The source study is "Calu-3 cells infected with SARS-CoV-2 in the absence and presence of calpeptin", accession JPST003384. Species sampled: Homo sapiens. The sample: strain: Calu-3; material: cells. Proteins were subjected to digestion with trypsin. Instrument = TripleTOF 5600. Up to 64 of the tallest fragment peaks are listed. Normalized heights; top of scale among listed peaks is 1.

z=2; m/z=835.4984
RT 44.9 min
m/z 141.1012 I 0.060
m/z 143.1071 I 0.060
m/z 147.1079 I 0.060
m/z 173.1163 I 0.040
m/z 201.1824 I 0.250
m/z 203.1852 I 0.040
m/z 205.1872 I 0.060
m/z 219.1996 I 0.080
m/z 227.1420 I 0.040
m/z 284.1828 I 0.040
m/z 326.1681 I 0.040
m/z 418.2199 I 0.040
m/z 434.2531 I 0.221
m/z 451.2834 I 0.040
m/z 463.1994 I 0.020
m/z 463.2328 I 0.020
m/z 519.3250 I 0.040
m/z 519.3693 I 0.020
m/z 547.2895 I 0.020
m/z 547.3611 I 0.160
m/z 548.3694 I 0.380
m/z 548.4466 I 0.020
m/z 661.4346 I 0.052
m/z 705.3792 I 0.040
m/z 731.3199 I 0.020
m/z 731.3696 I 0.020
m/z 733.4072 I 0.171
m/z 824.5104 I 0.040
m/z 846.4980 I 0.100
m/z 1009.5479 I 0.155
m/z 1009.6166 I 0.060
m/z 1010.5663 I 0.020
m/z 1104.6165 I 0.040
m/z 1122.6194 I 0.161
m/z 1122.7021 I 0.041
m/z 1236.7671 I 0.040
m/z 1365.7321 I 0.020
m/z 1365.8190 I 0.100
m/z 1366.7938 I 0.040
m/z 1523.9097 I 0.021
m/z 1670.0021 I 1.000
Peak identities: 548.37 y2, 824.51 y4, 1236.77 y8, 434.25 b1, 733.41 b4, 846.50 b5, 1009.55 b6, 1122.62 b7, 1104.62 b7-H2O, 1670.00 p
Matches:
1. (itraq8)-EIGELYLPK(itraq8), probability 0.98
Chemical formula: C64[13C]14H128N16[15N]2O21; Intensity explained: 59%; Taxon: Homo sapiens; Neutral mass: 1668.982 Da; Residues the ladder does not order: I2-E4, P8-K9